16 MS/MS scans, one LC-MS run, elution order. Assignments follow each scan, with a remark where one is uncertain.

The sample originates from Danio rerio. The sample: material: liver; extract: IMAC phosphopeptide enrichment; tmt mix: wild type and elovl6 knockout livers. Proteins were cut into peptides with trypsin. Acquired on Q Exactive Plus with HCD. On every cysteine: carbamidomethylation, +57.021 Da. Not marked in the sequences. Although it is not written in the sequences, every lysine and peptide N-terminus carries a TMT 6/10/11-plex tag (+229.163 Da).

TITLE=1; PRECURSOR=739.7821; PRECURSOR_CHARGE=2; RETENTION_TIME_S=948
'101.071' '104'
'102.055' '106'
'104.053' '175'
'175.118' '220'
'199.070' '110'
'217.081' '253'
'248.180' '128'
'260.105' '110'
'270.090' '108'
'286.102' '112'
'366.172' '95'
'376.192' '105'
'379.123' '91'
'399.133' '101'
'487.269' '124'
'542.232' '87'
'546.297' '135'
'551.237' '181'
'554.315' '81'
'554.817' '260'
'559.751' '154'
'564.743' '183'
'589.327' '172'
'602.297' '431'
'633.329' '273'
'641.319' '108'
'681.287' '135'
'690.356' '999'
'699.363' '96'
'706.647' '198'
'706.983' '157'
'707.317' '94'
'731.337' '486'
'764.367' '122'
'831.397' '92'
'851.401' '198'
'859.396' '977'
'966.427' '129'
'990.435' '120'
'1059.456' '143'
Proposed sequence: EQDEQMS[+79.9663]SES
Match probability: 70%
Could also be: EQDEQMSS[+79.9663]ES [25%]
Same sequence; the site is what is uncertain.
Protein: Hepatoma-derived growth factor-related protein 2 (hdgfl2, Q5XXA7)
Position in protein: 653-662
Species: Danio rerio
Peak annotations (top candidate):
* 487.269 = b2
* 602.297 = b3
* 731.337 = b4
* 859.396 = b5
* 990.435 = b6
* 217.081 = y2-H2O
* 1059.456 = b7-H3PO4
* 831.397 = a5
* 101.071 = immonium Q
* 102.055 = immonium E
* 104.053 = immonium M

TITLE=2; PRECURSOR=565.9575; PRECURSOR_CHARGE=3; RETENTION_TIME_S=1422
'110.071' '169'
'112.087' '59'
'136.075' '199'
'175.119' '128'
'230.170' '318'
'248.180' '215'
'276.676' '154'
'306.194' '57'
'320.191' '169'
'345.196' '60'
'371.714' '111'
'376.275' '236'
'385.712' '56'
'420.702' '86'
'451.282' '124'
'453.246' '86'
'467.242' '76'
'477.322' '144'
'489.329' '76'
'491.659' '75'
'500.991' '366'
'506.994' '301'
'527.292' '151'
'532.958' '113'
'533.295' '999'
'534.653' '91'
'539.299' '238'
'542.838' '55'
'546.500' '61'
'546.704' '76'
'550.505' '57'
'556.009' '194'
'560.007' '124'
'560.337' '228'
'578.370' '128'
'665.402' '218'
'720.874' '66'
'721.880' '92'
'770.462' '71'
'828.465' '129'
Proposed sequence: RPS[+79.9663]SMYSTTK
Match probability: 90%
Could also be: RPSS[+79.9663]MYSTTK [10%]
Same sequence; the site is what is uncertain.
Mods: phosphorylation on S3
Peak annotations (top candidate):
* 376.275 = y1
* 477.322 = y2
* 578.370 = y3
* 665.402 = y4
* 828.465 = y5
* 276.676 = b3-H3PO4 2+
* 320.191 = b4-H3PO4 2+
* 385.712 = b5-H3PO4 2+
* 467.242 = b6-H3PO4 2+
* 533.295 = parent-H3PO4 3+
* 112.087 = immonium R-NH3
* 136.075 = immonium Y
* 230.170 = whole tag

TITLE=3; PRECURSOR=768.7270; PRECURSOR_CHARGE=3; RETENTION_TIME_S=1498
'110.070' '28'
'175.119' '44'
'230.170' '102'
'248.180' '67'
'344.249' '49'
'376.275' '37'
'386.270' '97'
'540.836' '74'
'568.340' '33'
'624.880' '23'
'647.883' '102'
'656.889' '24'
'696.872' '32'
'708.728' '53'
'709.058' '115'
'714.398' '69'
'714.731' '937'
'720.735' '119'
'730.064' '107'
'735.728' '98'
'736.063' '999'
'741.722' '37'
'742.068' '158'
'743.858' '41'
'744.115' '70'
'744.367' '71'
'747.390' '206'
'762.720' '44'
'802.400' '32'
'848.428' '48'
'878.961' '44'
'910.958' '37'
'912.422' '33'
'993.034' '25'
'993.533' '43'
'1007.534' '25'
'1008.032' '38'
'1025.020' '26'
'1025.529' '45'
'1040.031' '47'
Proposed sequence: RPGGKGS[+79.9663]VDM[+15.9949]TLSMTGR
Match probability: 55%
Could also be: RPGGKGS[+79.9663]VDMTLSM[+15.9949]TGR [35%]
Same sequence; the site is what is uncertain.
Protein: Coiled-coil domain-containing protein 9 isoform X1 (ccdc9, A0AC58HAW8)
Position in protein: 283-299
Species: Danio rerio
Peak annotations (top candidate):
* 175.119 = y1
* 912.422 = y8
* 386.270 = b1
* 696.872 = b9 2+
* 747.390 = y7-H2O
* 848.428 = y8-CH4SO
* 910.958 = y16-H3PO4 2+
* 540.836 = b7-H3PO4 2+
* 647.883 = b9-H3PO4 2+
* 736.063 = parent-H3PO4 3+
* 762.720 = parent-H2O 3+
* 230.170 = whole tag

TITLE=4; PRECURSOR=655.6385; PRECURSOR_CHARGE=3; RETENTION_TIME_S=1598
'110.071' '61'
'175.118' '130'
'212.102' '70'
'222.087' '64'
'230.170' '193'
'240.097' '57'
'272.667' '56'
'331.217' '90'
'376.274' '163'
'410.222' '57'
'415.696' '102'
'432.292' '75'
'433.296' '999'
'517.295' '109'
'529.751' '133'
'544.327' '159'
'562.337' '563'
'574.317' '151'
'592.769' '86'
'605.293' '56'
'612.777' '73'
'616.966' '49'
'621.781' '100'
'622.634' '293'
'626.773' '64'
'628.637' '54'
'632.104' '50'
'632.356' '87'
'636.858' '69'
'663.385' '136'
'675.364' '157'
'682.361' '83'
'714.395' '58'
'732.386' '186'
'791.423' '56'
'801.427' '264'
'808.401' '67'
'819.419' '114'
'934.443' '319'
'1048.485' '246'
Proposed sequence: TWGTGSDNSS[+79.9663]TEGK
Match probability: 75%
Could also be: TWGTGSDNS[+79.9663]STEGK [25%]
Same sequence; the site is what is uncertain.
Protein: Synaptosomal-associated protein (snap23.1, A0A8M2B5L7)
Position in protein: 125-138
Species: Danio rerio
Peak annotations (top candidate):
* 376.274 = y1
* 433.296 = y2
* 562.337 = y3
* 663.385 = y4
* 415.696 = y5 2+
* 331.217 = b1
* 517.295 = b2
* 574.317 = b3
* 675.364 = b4
* 732.386 = b5
* 819.419 = b6
* 934.443 = b7
* 1048.485 = b8
* 544.327 = y3-H2O
* 272.667 = y3-H2O 2+
* 410.222 = y6-H3PO4 2+
* 791.423 = a6
* 230.170 = whole tag

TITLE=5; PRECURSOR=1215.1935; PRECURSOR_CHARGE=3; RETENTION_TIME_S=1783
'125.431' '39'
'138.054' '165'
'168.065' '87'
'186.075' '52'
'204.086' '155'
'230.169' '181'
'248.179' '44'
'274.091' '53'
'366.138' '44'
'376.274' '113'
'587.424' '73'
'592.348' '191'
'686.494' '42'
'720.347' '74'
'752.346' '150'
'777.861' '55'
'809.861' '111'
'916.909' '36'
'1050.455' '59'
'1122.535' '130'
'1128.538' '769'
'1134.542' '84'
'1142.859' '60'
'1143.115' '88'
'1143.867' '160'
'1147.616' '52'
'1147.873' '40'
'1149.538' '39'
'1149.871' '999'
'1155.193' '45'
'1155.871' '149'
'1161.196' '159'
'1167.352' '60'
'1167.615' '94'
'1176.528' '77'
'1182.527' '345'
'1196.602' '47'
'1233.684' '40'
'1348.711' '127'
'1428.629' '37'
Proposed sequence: KVSAEMEDES[+79.9663]S[+79.9663]VDDSYRENM[+15.9949]DSEK
Match probability: 85%
Mods: phosphorylation on S10, phosphorylation on S11 and oxidation on M20
Protein: Sodium-coupled neutral amino acid transporter 4 isoform X1 (slc38a4, A0AC58J6E0)
Position in protein: 8-31
Species: Danio rerio
Peak annotations:
* 376.274 = y1
* 592.348 = y3
* 752.346 = y10 2+
* 809.861 = y11 2+
* 916.909 = y13 2+
* 587.424 = b1
* 686.494 = b2
* 1233.684 = b7
* 1348.711 = b8
* 720.347 = y10-CH4SO 2+
* 777.861 = y11-CH4SO 2+
* 1182.527 = parent-H3PO4 3+
* 230.169 = whole tag

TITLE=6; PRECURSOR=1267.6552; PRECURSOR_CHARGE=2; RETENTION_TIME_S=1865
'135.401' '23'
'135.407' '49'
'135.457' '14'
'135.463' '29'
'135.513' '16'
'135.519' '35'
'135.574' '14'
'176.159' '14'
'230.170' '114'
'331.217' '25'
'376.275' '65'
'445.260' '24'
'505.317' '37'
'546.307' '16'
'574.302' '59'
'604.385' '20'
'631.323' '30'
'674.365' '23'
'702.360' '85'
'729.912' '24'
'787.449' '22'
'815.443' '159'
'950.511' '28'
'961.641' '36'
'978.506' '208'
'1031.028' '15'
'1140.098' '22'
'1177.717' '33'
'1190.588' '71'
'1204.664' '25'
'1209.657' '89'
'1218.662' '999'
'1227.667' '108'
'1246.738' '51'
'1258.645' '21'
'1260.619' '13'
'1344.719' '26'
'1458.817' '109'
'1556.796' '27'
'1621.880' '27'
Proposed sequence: TNEGALYPDS[+79.9663]SEKVEK
Match probability: 95%
Could also be: TNEGALYPDSS[+79.9663]EKVEK [5%]
Same sequence; the site is what is uncertain.
Mods: phosphorylation on S10
Protein: ferroxidase (cp, Q7ZU12)
Position in protein: 132-147
Species: Danio rerio
Peak annotations (top candidate):
* 376.275 = y1
* 505.317 = y2
* 604.385 = y3
* 961.641 = y4
* 1177.717 = y6
* 1344.719 = y7
* 1556.796 = y9
* 331.217 = b1
* 445.260 = b2
* 574.302 = b3
* 631.323 = b4
* 702.360 = b5
* 815.443 = b6
* 978.506 = b7
* 1190.588 = b9
* 1246.738 = y7-H3PO4
* 1458.817 = y9-H3PO4
* 729.912 = y9-H3PO4 2+
* 1621.880 = y10-H3PO4
* 1031.028 = b15-H3PO4 2+
* 546.307 = a3
* 674.365 = a5
* 787.449 = a6
* 950.511 = a7
* 1218.662 = parent-H3PO4 2+
* 1258.645 = parent-H2O 2+
* 230.170 = whole tag

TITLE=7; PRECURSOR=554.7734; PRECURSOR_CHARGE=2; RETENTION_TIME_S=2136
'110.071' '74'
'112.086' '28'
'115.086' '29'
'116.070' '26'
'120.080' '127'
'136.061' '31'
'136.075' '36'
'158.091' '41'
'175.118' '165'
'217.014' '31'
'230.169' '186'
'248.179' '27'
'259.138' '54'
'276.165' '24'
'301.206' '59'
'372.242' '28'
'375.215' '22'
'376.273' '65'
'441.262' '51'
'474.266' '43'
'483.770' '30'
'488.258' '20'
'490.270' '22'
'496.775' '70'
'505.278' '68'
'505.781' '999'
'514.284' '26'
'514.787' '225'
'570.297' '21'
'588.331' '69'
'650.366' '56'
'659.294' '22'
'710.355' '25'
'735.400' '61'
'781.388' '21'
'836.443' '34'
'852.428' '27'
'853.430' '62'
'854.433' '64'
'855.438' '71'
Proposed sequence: AAS[+79.9663]FFTR
Match probability: 99%
Mods: phosphorylation on S3
Protein: FERM domain-containing protein 8 (frmd8, E7F221)
Position in protein: 446-452
Species: Danio rerio
Peak annotations:
* 175.118 = y1
* 276.165 = y2
* 570.297 = y4
* 301.206 = b1
* 372.242 = b2
* 158.091 = y1-NH3
* 259.138 = y2-NH3
* 710.355 = y6-H3PO4
* 441.262 = b3-H3PO4
* 588.331 = b4-H3PO4
* 735.400 = b5-H3PO4
* 836.443 = b6-H3PO4
* 505.781 = parent-H3PO4 2+
* 112.086 = immonium R-NH3
* 120.080 = immonium F
* 230.169 = whole tag

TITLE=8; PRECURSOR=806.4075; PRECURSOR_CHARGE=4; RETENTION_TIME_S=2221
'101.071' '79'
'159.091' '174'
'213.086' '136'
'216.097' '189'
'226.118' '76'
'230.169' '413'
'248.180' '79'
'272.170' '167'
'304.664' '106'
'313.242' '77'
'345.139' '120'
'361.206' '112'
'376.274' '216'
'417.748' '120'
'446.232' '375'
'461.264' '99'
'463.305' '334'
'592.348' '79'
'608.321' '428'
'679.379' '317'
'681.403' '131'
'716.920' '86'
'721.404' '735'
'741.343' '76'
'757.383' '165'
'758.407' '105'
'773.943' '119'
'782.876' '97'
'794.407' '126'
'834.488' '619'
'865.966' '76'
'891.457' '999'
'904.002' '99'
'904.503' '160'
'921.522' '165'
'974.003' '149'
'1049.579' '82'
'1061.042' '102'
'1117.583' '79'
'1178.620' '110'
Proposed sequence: SYQLISQESES[+79.9663]DNAKIPDSESK
Match probability: 85%
Could also be: SYQLISQES[+79.9663]ESDNAKIPDSESK [10%]
Same sequence; the site is what is uncertain.
Mods: phosphorylation on S11
Protein: Solute carrier family 1 member 3a isoform X1 (slc1a3a, A0A8M3ARW5)
Position in protein: 515-536
Species: Danio rerio
Peak annotations (top candidate):
* 376.274 = y1
* 463.305 = y2
* 592.348 = y3
* 679.379 = y4
* 794.407 = y5
* 891.457 = y6
* 446.232 = y6 2+
* 681.403 = y8 2+
* 716.920 = y9 2+
* 773.943 = y10 2+
* 608.321 = b3
* 721.404 = b4
* 834.488 = b5
* 921.522 = b6
* 1049.579 = b7
* 1178.620 = b8
* 865.966 = y12-H3PO4 2+
* 974.003 = y14-H3PO4 2+
* 1061.042 = b15-H3PO4 2+
* 1117.583 = b16-H3PO4 2+
* 213.086 = internal-PD
* 216.097 = internal-SQ
* 345.139 = internal-SQE
* 101.071 = immonium Q
* 230.169 = whole tag

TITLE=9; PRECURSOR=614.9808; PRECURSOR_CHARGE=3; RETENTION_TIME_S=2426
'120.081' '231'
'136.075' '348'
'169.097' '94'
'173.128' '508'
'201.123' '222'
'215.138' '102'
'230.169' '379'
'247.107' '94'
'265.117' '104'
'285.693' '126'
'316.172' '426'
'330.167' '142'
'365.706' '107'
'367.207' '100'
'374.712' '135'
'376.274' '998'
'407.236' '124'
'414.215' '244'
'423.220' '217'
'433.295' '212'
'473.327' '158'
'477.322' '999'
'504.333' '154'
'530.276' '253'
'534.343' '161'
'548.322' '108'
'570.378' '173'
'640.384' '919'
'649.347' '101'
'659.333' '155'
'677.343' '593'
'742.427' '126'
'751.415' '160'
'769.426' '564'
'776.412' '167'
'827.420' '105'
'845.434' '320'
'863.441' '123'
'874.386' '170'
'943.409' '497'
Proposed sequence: SGSS[+79.9663]FVSIEYTK
Match probability: 60%
Could also be: SGS[+79.9663]SFVSIEYTK [25%]; S[+79.9663]GSSFVSIEYTK [10%]
Same sequence; the site is what is uncertain.
Protein: Proteinase-activated receptor 1 (si:dkey-163m14.2, E7F2S6)
Position in protein: 446-457
Species: Danio rerio
Peak annotations (top candidate):
* 376.274 = y1
* 477.322 = y2
* 640.384 = y3
* 769.426 = y4
* 874.386 = b6
* 751.415 = y4-H2O
* 530.276 = b4-H3PO4
* 677.343 = b5-H3PO4
* 776.412 = b6-H3PO4
* 863.441 = b7-H3PO4
* 943.409 = b7-H2O
* 173.128 = internal-SI-CO
* 201.123 = internal-SI
* 247.107 = internal-YT-H2O
* 265.117 = internal-YT
* 330.167 = internal-SIE
* 120.081 = immonium F
* 136.075 = immonium Y
* 230.169 = whole tag

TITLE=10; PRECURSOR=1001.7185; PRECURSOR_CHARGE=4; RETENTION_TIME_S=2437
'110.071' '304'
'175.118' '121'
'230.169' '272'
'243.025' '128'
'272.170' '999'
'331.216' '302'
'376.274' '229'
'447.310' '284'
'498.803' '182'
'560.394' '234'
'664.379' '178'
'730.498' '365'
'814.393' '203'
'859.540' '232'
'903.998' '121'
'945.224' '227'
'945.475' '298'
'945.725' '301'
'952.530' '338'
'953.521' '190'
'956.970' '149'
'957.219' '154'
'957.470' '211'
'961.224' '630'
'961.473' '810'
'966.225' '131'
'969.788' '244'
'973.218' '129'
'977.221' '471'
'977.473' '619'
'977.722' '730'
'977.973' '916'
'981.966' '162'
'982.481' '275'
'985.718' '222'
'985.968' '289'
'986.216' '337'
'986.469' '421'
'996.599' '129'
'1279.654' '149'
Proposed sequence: TPPECPAPSLPHS[+79.9663]ESMEEDEM[+15.9949]PAYHEGLLAK
Match probability: 30%
Could also be: TPPECPAPSLPHS[+79.9663]ESM[+15.9949]EEDEMPAYHEGLLAK [25%]; TPPECPAPSLPHSES[+79.9663]M[+15.9949]EEDEMPAYHEGLLAK [25%]; TPPECPAPS[+79.9663]LPHSESM[+15.9949]EEDEMPAYHEGLLAK [5%]
Same sequence; the site is what is uncertain.
Peak annotations (top candidate):
* 376.274 = y1
* 447.310 = y2
* 560.394 = y3
* 730.498 = y5
* 859.540 = y6
* 996.599 = y7
* 498.803 = y7 2+
* 664.379 = y10 2+
* 331.216 = b1
* 814.393 = b5
* 982.481 = b7
* 1279.654 = b10
* 110.071 = immonium H
* 230.169 = whole tag

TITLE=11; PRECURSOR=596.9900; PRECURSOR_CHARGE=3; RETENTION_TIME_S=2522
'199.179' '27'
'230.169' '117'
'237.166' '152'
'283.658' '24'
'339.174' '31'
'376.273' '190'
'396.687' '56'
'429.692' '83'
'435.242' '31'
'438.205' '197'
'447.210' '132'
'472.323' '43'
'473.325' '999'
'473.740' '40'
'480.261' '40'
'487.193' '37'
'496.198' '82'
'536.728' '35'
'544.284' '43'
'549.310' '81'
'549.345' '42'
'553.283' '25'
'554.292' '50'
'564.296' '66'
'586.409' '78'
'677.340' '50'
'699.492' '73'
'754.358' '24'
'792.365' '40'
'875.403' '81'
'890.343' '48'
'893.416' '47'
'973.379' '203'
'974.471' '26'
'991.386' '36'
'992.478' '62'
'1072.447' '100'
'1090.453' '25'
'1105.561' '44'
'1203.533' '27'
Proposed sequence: SYS[+79.9663]QDTVLLPK
Match probability: 95%
Mods: phosphorylation on S3
Protein: GRB2-associated-binding protein 1 isoform X1 (gab1, A0A8M6YUV9)
Position in protein: 300-310
Species: Danio rerio
Peak annotations:
* 376.273 = y1
* 473.325 = y2
* 237.166 = y2 2+
* 586.409 = y3
* 699.492 = y4
* 480.261 = b2
* 890.343 = b5
* 991.386 = b6
* 1090.453 = b7
* 1203.533 = b8
* 677.340 = b4-H3PO4
* 792.365 = b5-H3PO4
* 893.416 = b6-H3PO4
* 973.379 = b6-H2O
* 992.478 = b7-H3PO4
* 1072.447 = b7-H2O
* 1105.561 = b8-H3PO4
* 230.169 = whole tag

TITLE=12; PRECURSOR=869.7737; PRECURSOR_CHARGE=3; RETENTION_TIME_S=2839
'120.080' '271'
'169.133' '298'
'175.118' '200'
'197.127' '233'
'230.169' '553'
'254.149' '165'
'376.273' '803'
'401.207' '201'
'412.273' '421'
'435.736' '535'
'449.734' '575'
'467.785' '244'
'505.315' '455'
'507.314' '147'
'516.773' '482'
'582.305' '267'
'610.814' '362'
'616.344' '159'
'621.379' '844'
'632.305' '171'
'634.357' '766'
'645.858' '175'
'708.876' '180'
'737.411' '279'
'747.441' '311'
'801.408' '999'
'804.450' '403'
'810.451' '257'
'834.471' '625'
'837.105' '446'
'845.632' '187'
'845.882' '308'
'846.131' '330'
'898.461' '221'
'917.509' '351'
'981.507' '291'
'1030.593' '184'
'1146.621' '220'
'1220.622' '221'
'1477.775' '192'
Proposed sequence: LS[+79.9663]PSRLS[+79.9663]PSFPEALDHPLVR
Match probability: 70%
Could also be: LS[+79.9663]PS[+79.9663]RLSPSFPEALDHPLVR [15%]
Same sequence; the site is what is uncertain.
Protein: RNA-binding E3 ubiquitin-protein ligase MEX3C (mex3c, A0A8M1REM5)
Position in protein: 440-459
Species: Danio rerio
Peak annotations (top candidate):
* 175.118 = y1
* 621.379 = y5
* 1146.621 = y10
* 1477.775 = y13
* 412.273 = b2-H3PO4
* 516.773 = b7-H3PO4 2+
* 837.105 = parent-H3PO4 3+
* 120.080 = immonium F
* 230.169 = whole tag

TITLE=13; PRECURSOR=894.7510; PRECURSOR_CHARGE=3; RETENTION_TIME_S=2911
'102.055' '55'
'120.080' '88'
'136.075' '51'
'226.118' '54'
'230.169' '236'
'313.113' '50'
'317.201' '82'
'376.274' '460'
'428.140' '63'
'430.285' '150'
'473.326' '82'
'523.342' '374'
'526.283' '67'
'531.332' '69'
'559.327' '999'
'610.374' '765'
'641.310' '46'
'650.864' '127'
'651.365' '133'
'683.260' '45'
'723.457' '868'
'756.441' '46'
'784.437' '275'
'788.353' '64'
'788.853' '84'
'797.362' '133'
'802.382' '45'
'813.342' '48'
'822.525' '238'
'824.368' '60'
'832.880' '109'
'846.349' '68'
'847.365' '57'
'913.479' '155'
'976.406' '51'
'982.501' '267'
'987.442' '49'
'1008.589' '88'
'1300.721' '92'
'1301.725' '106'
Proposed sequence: SLEPQES[+79.9663]PSDS[+79.9663]QDAVLSFK
Match probability: 75%
Could also be: SLEPQES[+79.9663]PS[+79.9663]DSQDAVLSFK [20%]
Same sequence; the site is what is uncertain.
Protein: Protein SCAF11 isoform X1 (scaf11, A0AC58J8U3)
Position in protein: 454-472
Species: Danio rerio
Peak annotations (top candidate):
* 376.274 = y1
* 523.342 = y2
* 610.374 = y3
* 723.457 = y4
* 822.525 = y5
* 1008.589 = y7
* 317.201 = b1
* 430.285 = b2
* 559.327 = b3
* 784.437 = b5
* 913.479 = b6
* 982.501 = b7-H3PO4
* 531.332 = a3
* 756.441 = a5
* 226.118 = internal-PQ
* 102.055 = immonium E
* 120.080 = immonium F
* 230.169 = whole tag

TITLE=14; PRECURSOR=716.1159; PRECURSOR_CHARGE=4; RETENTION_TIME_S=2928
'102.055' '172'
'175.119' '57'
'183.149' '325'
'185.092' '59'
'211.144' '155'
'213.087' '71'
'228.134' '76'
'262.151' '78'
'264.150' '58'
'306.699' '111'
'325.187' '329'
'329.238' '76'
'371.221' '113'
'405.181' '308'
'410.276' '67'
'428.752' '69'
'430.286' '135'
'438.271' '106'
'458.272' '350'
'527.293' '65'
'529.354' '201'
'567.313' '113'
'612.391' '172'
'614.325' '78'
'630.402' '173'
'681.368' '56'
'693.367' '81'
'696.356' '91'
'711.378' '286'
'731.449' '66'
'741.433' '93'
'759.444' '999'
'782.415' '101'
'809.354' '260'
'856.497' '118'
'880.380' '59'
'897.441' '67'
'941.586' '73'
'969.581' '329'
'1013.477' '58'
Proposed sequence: VTVTEPIPLNLEETTDAPSS[+79.9663]PVSR
Match probability: 99%
Mods: phosphorylation on S20
Protein: Deoxynucleotidyltransferase terminal-interacting protein 2 (dnttip2, A0A8N7UZA2)
Position in protein: 229-252
Species: Danio rerio
Peak annotations:
* 175.119 = y1
* 262.151 = y2
* 458.272 = y4
* 809.354 = y7
* 405.181 = y7 2+
* 329.238 = b1
* 430.286 = b2
* 529.354 = b3
* 630.402 = b4
* 759.444 = b5
* 856.497 = b6
* 969.581 = b7
* 527.293 = y5-H3PO4
* 264.150 = y5-H3PO4 2+
* 614.325 = y6-H3PO4
* 711.378 = y7-H3PO4
* 782.415 = y8-H3PO4
* 897.441 = y9-H3PO4
* 612.391 = b4-H2O
* 741.433 = b5-H2O
* 731.449 = a5
* 941.586 = a7
* 183.149 = internal-PI-CO
* 185.092 = internal-PS
* 211.144 = internal-PI
* 228.134 = internal-LN
* 325.187 = internal-PLN
* 438.271 = internal-IPLN
* 567.313 = internal-PLNLE
* 696.356 = internal-PLNLEE
* 102.055 = immonium E

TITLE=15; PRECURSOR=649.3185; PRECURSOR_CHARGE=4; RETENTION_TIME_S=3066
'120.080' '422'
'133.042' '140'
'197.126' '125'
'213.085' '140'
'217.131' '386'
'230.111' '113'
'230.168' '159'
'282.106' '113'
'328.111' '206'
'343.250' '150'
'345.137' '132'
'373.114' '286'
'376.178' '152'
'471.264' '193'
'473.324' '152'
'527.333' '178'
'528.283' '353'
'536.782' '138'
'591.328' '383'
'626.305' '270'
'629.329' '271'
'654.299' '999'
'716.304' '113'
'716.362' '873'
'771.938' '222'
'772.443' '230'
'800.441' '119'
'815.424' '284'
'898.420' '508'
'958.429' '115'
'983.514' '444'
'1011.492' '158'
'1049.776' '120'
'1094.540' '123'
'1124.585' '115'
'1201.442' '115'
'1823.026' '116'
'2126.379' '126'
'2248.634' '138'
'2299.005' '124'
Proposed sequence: SS[+79.9663]GLPFLLDPDCPAVSTGPAQR
Match probability: 60%
Could also be: S[+79.9663]SGLPFLLDPDCPAVSTGPAQR [30%]
Same sequence; the site is what is uncertain.
Protein: Protein scribble homolog (scrib, Q4H4B6)
Position in protein: 844-865
Species: Danio rerio
Peak annotations (top candidate):
* 471.264 = y4
* 528.283 = y5
* 629.329 = y6
* 716.362 = y7
* 815.424 = y8
* 983.514 = y10
* 654.299 = b4
* 898.420 = b6
* 1011.492 = b7
* 1124.585 = b8
* 800.441 = b6-H3PO4
* 626.305 = a4
* 213.085 = internal-DP
* 328.111 = internal-DPD
* 373.114 = internal-PDC
* 120.080 = immonium F
* 133.042 = immonium C(cam)
* 230.168 = whole tag

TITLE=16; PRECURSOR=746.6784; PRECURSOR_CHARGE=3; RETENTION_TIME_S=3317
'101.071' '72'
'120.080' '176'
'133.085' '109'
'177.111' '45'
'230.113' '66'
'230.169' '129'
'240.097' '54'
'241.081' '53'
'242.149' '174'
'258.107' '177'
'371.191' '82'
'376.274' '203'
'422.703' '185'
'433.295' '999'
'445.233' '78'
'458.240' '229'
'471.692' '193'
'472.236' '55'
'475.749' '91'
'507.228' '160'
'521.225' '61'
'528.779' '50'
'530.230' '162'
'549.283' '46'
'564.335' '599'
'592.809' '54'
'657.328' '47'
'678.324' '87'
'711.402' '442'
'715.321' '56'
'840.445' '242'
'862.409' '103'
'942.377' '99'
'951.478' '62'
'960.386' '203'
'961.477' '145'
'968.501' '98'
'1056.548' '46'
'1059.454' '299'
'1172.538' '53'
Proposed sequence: SYS[+79.9663]ETT[+79.9663]VLQEFMGK
Match probability: 30%
Could also be: SYS[+79.9663]ET[+79.9663]TVLQEFMGK [30%]; S[+79.9663]YSET[+79.9663]TVLQEFMGK [20%]; S[+79.9663]YSETT[+79.9663]VLQEFMGK [15%]
Same sequence; the site is what is uncertain.
Protein: Bile salt export pump (abcb11b, A0A8M1RNN7)
Position in protein: 739-752
Species: Danio rerio
Peak annotations (top candidate):
* 376.274 = y1
* 433.295 = y2
* 564.335 = y3
* 711.402 = y4
* 840.445 = y5
* 968.501 = y6
* 951.478 = y6-NH3
* 475.749 = y6-H2O 2+
* 549.283 = b3-H3PO4
* 678.324 = b4-H3PO4
* 960.386 = b6-H3PO4
* 1059.454 = b7-H3PO4
* 1172.538 = b8-H3PO4
* 230.113 = internal-QE-CO
* 240.097 = internal-QE-H2O
* 242.149 = internal-LQ
* 258.107 = internal-QE
* 371.191 = internal-LQE
* 101.071 = immonium Q
* 120.080 = immonium F
* 230.169 = whole tag